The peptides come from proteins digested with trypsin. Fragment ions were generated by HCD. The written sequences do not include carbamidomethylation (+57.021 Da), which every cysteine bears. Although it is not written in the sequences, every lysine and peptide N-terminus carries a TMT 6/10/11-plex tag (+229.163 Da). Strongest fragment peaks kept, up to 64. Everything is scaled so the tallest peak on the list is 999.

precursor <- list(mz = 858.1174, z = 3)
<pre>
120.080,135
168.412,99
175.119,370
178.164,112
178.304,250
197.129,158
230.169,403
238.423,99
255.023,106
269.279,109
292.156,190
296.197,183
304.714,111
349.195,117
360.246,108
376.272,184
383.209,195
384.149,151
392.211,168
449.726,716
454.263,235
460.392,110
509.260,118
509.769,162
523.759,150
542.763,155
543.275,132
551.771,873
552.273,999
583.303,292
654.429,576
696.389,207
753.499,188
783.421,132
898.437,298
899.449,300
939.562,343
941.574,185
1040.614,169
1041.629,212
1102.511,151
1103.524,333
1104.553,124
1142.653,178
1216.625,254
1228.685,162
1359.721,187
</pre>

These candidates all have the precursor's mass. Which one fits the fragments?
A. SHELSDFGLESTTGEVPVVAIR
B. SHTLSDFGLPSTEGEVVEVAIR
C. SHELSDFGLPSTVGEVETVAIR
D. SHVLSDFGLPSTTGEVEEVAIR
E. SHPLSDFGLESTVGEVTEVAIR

SHELSDFGLESTTGEVPVVAIR, listed as A.

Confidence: very strong, 99%
What each peak is: 175.12 is y1, 654.43 is y6, 753.50 is y7, 939.56 is y9, 1040.61 is y10, 1228.69 is y12, 454.26 is b2, 583.30 is b3, 292.16 is b3++, 696.39 is b4, 783.42 is b5, 392.21 is b5++, 898.44 is b6, 449.73 is b6++, 551.77 is b8++, 383.21 is b5-H2O++, 542.76 is b8-H2O++, 197.13 is int VP, 296.20 is int VPV, 120.08 is immonium F, 230.17 is tag ion, 552.27 is b8++ isotope